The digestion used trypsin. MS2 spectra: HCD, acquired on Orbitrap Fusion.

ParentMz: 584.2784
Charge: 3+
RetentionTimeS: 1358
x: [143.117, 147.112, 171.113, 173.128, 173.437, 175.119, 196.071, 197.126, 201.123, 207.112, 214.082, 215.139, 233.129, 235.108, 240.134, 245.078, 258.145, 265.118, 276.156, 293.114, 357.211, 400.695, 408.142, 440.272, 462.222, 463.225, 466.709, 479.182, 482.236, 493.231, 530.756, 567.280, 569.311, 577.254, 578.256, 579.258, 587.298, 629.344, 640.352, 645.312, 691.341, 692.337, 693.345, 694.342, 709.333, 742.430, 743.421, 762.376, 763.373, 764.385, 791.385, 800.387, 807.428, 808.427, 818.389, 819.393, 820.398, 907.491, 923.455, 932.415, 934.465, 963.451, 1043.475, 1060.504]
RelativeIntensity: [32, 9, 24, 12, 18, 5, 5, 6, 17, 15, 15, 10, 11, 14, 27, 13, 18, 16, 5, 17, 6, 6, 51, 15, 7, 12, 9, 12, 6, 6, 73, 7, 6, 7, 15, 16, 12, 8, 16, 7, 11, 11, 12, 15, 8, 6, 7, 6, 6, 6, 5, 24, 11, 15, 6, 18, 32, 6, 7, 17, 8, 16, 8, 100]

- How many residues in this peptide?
  It contains 14 residues.

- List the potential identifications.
  VAYEDIPYC[+57.0215]AEHRK
Chance of being right: 0.99
Runners-up: none

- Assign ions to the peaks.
  a2: 143.117
y1: 147.112
b2: 171.113
int. AY-CO: 207.112
int. AY: 235.108
int. ED: 245.078
int. YE-CO: 265.118
y4-H2O 2+: 276.156
int. YE: 293.114
y6 2+: 400.695
int. YED: 408.142
y3: 440.272
b4: 463.225
int. AYED: 479.182
y7 2+: 482.236
y8 2+: 530.756
y4: 569.311
b5: 578.256
y9 2+: 587.298
y5: 640.352
b6: 691.341
y11 2+: 709.333
y6: 800.387
y7: 963.451
y8-NH3: 1043.475
y8: 1060.504

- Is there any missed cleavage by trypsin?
  1: after R13.

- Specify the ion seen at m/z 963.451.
  Assignment for m/z 963.451: y7, i.e. the last 7 residues (YCAEHRK), charge 1+.

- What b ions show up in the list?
  b2, b4, b5 and b6.